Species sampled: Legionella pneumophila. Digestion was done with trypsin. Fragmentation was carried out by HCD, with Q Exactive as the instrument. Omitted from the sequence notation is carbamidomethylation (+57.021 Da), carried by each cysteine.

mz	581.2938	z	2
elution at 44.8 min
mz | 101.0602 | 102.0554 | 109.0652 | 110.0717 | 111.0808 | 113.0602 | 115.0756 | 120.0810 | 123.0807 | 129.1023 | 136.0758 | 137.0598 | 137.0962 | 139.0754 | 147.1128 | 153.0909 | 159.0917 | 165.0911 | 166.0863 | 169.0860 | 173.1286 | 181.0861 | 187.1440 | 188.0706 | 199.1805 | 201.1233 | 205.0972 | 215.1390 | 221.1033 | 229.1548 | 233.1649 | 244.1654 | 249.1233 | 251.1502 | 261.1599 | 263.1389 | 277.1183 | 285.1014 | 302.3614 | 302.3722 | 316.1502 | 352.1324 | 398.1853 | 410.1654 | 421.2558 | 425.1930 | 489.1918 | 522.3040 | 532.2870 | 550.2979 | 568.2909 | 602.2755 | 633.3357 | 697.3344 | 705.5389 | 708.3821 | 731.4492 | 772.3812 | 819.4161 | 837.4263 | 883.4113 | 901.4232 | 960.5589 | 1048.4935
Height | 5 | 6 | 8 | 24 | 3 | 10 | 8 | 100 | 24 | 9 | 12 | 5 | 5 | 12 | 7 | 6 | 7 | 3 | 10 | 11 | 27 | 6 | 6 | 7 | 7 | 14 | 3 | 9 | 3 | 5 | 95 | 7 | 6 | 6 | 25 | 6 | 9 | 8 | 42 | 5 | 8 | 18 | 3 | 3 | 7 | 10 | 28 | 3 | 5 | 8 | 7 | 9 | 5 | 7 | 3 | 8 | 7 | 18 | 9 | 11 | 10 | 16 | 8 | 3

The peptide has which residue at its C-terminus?
W = tryptophan.

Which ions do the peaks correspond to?
y1 = 205.0972, y2 = 352.1324, y3 = 489.1918, y4 = 602.2755, y6 = 772.3812, y7 = 901.4232, y8 = 1048.4935, b2 = 261.1599, y3-CH4SO = 425.1930, y6-CH4SO = 708.3821, y7-CH4SO = 837.4263, y7-H2O = 883.4113, a2 = 233.1649, internal-FE-CO = 249.1233, internal-IH = 251.1502, internal-FE = 277.1183, internal-HM(+15.99) = 285.1014, internal-IHM(+15.99) = 398.1853, internal-GIIH = 421.2558, imm(E) = 102.0554, imm(H) = 110.0717, imm(F) = 120.0810, imm(W) = 159.0917

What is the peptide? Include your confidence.
LFEGIIHM(+15.99)W
Estimated probability: 99%